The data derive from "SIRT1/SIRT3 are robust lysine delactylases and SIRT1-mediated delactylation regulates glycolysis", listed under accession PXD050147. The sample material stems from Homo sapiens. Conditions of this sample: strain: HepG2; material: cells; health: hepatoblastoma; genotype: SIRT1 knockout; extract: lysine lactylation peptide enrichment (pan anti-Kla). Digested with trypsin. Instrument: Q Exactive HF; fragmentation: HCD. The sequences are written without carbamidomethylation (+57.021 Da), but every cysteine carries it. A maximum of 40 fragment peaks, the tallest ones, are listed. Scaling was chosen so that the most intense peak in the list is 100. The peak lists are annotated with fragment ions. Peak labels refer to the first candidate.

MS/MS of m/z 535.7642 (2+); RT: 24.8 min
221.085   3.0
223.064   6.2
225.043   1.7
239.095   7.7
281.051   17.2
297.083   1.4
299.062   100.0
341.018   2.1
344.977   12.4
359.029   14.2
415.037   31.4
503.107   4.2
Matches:
1) ATYDK[+72.0211]LCK 0.30